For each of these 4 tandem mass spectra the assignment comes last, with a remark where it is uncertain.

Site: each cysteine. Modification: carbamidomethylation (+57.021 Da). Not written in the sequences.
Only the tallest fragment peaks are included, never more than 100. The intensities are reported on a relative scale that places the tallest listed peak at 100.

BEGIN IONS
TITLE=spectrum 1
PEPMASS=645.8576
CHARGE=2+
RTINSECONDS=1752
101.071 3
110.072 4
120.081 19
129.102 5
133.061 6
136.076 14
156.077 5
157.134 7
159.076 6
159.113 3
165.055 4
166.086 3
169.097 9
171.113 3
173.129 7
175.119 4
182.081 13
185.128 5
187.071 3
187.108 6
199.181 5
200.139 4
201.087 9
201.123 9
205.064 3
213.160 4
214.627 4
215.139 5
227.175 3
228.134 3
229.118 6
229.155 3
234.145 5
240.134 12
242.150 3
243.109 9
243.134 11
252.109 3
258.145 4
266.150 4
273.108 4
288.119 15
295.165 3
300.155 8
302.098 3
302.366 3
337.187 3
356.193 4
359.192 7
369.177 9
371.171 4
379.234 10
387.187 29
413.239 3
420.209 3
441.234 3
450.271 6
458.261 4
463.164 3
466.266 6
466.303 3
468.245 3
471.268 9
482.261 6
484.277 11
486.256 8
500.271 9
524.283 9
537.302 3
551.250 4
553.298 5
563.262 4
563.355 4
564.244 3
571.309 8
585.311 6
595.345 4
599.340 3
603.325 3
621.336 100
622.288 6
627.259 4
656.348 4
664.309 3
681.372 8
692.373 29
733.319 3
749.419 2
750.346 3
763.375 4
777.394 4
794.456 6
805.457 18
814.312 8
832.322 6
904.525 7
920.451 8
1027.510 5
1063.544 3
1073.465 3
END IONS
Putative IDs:
  VSAEVLAPPAISH | 0.50
  VSAEVLAPPALSH | 0.50
Neutral mass: 1289.701 Da
Fragment ions for the first candidate: [(110.072, "Imm-H"), (156.077, "y1"), (159.113, "a2"), (169.097, "b2-H2O"), (187.108, "b2"), (240.134, "b3-H2O"), (243.109, "y2"), (258.145, "b3"), (266.150, "int(APP)"), (288.119, "int(SAE)"), (300.155, "int(AEV)"), (337.187, "int(APPA)"), (356.193, "y3"), (359.192, "a4"), (369.177, "b4-H2O"), (379.234, "int(LAPP)"), (387.187, "b4"), (413.239, "int(AEVL)"), (458.261, "a5"), (466.266, "int(PPAIS)"), (468.245, "b5-H2O"), (486.256, "b5"), (524.283, "y5"), (599.340, "b6"), (603.325, "y6-H2O"), (621.336, "y6"), (692.373, "y7"), (749.419, "b8-H2O"), (805.457, "y8"), (904.525, "y9")]

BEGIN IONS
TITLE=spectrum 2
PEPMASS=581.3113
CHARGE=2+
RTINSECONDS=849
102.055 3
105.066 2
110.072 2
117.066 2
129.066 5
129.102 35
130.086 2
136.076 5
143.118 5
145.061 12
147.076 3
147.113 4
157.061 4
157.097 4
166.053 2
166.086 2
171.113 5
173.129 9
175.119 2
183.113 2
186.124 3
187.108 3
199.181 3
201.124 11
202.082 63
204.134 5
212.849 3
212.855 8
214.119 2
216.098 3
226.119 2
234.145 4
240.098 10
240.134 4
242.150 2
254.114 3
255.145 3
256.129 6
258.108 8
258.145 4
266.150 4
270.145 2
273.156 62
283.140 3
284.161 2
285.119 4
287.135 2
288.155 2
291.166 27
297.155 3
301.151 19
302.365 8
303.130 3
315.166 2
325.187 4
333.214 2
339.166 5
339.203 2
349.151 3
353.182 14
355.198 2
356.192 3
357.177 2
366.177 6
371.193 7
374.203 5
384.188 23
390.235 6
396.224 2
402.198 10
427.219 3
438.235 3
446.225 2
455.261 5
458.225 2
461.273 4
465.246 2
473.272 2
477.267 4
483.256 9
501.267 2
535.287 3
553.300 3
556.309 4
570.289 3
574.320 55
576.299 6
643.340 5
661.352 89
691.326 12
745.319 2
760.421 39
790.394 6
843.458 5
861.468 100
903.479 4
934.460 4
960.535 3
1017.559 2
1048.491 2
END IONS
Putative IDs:
  SGGVTVSPSVSGK | 0.99
From protein: Outer membrane protein assembly factor BamB (bamB, Q5X521)
Position in protein: 355-367
Species: Legionella pneumophila
Neutral mass: 1160.608 Da
Specificity: one end was not made by the enzyme
Order taken from the database: S1-G2
Fragment ions: [(117.066, "a2"), (129.102, "y1-H2O"), (130.086, "y1-NH3"), (145.061, "b2"), (147.113, "y1"), (157.097, "int(GV)"), (173.129, "int(VT-CO)"), (183.113, "int(VT-H2O)"), (186.124, "y2-H2O"), (187.108, "y2-NH3"), (201.124, "int(VT)"), (202.082, "b3"), (204.134, "y2"), (214.119, "int(GGV)"), (240.134, "int(GVT-H2O)"), (258.145, "int(GVT)"), (266.150, "int(VSP-H2O)"), (270.145, "int(TVS-H2O)"), (273.156, "y3-H2O"), (283.140, "b4-H2O"), (284.161, "int(VSP)"), (288.155, "int(TVS)"), (291.166, "y3"), (301.151, "b4"), (315.166, "int(GGVT)"), (371.193, "int(VSPS)"), (374.203, "a5"), (384.188, "b5-H2O"), (390.235, "y4"), (402.198, "b5"), (473.272, "a6"), (477.267, "y5"), (483.256, "b6-H2O"), (501.267, "b6"), (556.309, "y6-H2O"), (570.289, "b7-H2O"), (574.320, "y6"), (643.340, "y7-H2O"), (661.352, "y7"), (760.421, "y8"), (843.458, "y9-H2O"), (861.468, "y9"), (960.535, "y10"), (1017.559, "y11")]

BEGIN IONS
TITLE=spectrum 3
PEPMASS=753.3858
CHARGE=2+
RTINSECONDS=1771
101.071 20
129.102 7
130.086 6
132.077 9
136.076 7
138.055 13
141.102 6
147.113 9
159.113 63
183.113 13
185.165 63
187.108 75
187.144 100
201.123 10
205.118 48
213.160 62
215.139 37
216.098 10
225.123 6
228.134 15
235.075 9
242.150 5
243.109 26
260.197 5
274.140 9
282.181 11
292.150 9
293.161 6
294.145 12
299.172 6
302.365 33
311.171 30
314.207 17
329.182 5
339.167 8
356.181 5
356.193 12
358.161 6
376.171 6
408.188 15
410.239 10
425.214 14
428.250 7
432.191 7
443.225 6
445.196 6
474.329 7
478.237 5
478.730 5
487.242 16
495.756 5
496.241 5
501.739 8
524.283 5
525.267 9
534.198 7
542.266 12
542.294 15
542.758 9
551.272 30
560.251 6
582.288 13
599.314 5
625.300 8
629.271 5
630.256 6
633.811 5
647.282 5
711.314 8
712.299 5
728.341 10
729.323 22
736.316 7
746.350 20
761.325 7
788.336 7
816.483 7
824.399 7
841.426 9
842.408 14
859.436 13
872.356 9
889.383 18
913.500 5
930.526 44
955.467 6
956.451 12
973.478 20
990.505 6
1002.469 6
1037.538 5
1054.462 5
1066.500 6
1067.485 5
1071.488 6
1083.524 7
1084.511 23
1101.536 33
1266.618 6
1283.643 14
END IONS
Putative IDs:
  VLTNNGM[Oxidation]LNQLSVS | 0.99
From protein: Outer membrane protein assembly factor BamB (bamB, Q5X521)
Position in protein: 371-384
Species: Legionella pneumophila
Neutral mass: 1504.757 Da
Specificity: one end was not made by the enzyme
Order taken from the database: V1-L2, V13-S14
Fragment ions: [(101.071, "Imm-Q"), (185.165, "a2"), (187.108, "y2-H2O"), (205.118, "y2"), (213.160, "b2"), (274.140, "y3-H2O"), (292.150, "y3"), (311.171, "int(LTN-H2O)"), (314.207, "b3"), (329.182, "int(LTN)"), (356.193, "int(LNQ)"), (410.239, "b4-H2O"), (428.250, "b4"), (432.191, "int(NGM[Oxidation]L)"), (443.225, "int(LTNN)"), (524.283, "b5-H2O"), (525.267, "b5-NH3"), (542.294, "b5"), (582.288, "b6-NH3"), (599.314, "b6"), (728.341, "b7-H2O"), (729.323, "b7-NH3"), (746.350, "b7"), (841.426, "b8-H2O"), (842.408, "b8-NH3"), (859.436, "b8"), (955.467, "b9-H2O"), (956.451, "b9-NH3"), (973.478, "b9"), (1037.538, "b10-CH4SO"), (1083.524, "b10-H2O"), (1084.511, "b10-NH3"), (1101.536, "b10"), (1283.643, "b12-H2O")]

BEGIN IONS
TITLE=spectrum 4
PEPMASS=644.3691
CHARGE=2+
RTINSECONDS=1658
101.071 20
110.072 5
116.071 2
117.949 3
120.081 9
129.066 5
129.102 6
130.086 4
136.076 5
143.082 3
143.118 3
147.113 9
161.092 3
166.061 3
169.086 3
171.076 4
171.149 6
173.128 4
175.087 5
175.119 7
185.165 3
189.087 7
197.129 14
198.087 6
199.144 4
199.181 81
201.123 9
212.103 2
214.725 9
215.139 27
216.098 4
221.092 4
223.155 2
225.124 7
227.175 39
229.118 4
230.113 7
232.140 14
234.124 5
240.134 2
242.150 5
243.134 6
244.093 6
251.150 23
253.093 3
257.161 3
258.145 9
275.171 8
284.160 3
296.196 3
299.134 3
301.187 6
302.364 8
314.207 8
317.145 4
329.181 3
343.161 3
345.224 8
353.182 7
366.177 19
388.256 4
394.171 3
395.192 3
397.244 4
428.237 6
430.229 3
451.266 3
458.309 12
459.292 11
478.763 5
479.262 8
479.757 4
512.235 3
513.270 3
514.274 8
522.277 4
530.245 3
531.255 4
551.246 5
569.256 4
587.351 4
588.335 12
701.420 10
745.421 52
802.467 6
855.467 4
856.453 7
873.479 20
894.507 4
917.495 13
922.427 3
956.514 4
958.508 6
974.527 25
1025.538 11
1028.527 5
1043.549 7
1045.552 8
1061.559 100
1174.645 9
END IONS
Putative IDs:
  ILSTQTGELLGR | 0.99
From protein: Outer membrane protein assembly factor BamB (bamB, Q5X521)
Position in protein: 340-351
Species: Legionella pneumophila
Neutral mass: 1286.724 Da
Specificity: one end was not made by the enzyme
Order taken from the database: T6-G7
Fragment ions: [(101.071, "Imm-Q"), (161.092, "int(ST-CO)"), (171.076, "int(ST-H2O)"), (173.128, "int(LS-CO)"), (175.119, "y1"), (189.087, "int(ST)"), (199.181, "a2"), (201.123, "int(LS)"), (212.103, "int(TQ-H2O)"), (215.139, "int(EL-CO)"), (225.124, "int(EL-H2O)"), (227.175, "b2"), (230.113, "int(TQ)"), (232.140, "y2"), (243.134, "int(EL)"), (296.196, "b3-H2O"), (299.134, "int(STQ-H2O)"), (314.207, "b3"), (317.145, "int(STQ)"), (345.224, "y3"), (397.244, "b4-H2O"), (428.237, "y8-H2O++"), (430.229, "int(LSTQ)"), (458.309, "y4"), (478.763, "y9-H2O++"), (522.277, "y10-H2O++"), (587.351, "y5"), (745.421, "y7"), (855.467, "y8-H2O"), (856.453, "y8-NH3"), (873.479, "y8"), (956.514, "y9-H2O"), (974.527, "y9"), (1043.549, "y10-H2O"), (1061.559, "y10"), (1174.645, "y11")]

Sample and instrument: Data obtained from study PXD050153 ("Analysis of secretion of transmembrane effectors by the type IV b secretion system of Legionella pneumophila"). Sample: Legionella pneumophila. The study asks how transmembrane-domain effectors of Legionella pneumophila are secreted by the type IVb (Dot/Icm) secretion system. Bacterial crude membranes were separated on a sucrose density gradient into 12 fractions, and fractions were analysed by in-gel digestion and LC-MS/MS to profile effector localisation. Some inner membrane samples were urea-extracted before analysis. The enzyme used for digestion was trypsin. Instrument and fragmentation method: Q Exactive, HCD.